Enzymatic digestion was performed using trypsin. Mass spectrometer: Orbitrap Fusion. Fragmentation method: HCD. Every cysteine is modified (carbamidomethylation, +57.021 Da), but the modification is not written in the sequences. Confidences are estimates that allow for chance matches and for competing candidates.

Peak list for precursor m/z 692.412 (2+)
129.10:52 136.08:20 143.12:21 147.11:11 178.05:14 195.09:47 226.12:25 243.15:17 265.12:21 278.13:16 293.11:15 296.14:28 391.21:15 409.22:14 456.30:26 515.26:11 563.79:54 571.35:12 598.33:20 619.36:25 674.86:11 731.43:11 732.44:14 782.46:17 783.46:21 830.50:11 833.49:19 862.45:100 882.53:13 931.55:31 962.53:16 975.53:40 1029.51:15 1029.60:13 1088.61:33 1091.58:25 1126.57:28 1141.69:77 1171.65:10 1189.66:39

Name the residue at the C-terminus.
Lysine, i.e. K.

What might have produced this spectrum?
KNPLTVETLAGIK
Est. probability: 99%
Alternatives: none found

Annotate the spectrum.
[(129.10, "y1-H2O"), (147.11, "y1"), (226.12, "b2-NH3"), (243.15, "b2"), (571.35, "y11++"), (619.36, "b12++"), (731.43, "y7"), (830.50, "y8"), (931.55, "y9"), (1141.69, "y11")]

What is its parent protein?
Diaminopimelate epimerase (DapF, Q1PZ14, Kuenenia stuttgartiensis), residues 90 to 102.

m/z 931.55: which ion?
m/z 931.55: y9, the last 9 residues (TVETLAGIK), charge 1+.

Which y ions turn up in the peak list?
y1, y7, y8, y9 and y11.